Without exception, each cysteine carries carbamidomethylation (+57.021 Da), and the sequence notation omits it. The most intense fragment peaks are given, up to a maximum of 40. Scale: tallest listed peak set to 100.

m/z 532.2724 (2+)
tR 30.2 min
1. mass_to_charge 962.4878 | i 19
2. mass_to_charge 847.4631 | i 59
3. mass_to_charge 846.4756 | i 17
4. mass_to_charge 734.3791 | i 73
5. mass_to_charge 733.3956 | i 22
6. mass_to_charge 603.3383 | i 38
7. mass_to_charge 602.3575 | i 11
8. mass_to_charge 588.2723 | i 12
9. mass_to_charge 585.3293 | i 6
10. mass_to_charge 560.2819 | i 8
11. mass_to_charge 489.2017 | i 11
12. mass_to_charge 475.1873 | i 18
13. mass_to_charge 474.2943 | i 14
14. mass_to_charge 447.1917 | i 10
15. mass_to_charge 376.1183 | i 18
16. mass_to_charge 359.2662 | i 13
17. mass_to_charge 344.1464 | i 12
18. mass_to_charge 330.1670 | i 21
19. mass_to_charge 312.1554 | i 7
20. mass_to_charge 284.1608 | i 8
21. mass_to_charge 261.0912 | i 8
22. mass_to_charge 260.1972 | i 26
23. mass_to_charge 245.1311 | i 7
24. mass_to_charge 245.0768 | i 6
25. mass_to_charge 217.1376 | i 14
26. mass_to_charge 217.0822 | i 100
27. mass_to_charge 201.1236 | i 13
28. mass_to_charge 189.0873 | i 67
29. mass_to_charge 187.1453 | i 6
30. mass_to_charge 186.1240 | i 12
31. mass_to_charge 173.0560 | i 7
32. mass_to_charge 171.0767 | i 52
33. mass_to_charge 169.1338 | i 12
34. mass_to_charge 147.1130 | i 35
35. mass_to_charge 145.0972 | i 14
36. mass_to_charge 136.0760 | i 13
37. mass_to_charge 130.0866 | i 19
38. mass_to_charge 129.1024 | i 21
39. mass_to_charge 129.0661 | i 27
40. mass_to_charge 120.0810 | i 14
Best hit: TDLMEN(deam)VIK
Assignment confidence: near certain, 99%
Modified residues: deamidation on N6
Formula: C45H78N10O17S
Error: +3.3 ppm
Matched intensity: 70%
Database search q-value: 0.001
Order taken from the database: none
Ion assignments:
y1-H2O	129.10
y1-NH3	130.09
y1	147.11
a2	189.09
b2	217.08
int(LM-CO)	217.14
int(EN(deam))	245.08
int(LM)	245.13
y2	260.20
int(ME)	261.09
b3-H2O	312.16
b3	330.17
int(EN(deam)V)	344.15
y3	359.27
int(MEN(deam))	376.12
y4	474.29
int(MEN(deam)V)	475.19
int(DLME)	489.20
y5-H2O	585.33
y5	603.34
y6	734.38
y7	847.46
y8	962.49

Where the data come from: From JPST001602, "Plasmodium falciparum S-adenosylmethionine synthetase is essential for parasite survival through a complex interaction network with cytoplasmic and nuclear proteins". Sample details: organism: Plasmodium falciparum; strain: NF54; extract: streptavidin pull-down of biotinylated proteins; method: nanoLC-MS/MS Orbitrap Exploris 480 DDA positive mode. Digest: trypsin. The fragments were produced by HCD.